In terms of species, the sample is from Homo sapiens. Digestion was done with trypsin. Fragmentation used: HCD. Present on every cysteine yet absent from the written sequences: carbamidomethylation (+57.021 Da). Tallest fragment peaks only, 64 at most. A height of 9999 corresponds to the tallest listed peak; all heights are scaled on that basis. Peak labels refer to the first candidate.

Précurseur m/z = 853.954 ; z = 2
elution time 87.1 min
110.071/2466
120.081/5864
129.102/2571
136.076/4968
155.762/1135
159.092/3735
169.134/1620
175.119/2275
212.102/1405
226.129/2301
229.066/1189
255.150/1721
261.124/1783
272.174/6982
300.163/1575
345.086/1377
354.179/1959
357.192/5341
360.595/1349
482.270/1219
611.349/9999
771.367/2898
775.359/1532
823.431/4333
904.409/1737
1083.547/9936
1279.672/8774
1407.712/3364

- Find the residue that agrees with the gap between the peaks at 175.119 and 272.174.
  The observed gap, 97.055, agrees with the residue mass of proline (P), 97.053.

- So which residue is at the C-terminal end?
  Residue: arginine (R).

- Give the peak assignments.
  175.119 [y1 +R], 272.174 [y2 +P], 611.349 [y5 +PLE], 823.431 [y7 +PD], 1083.547 [y9 +PY], 1279.672 [y11 +PV], 1407.712 [y13 +GA], 357.192 [b3 +WLG], 255.150 [y2-17], 261.124 [internal-PY], 136.076 [imm(Y)], 159.092 [imm(W)]

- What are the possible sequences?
  WLGAPVPYPDPLEPR - confident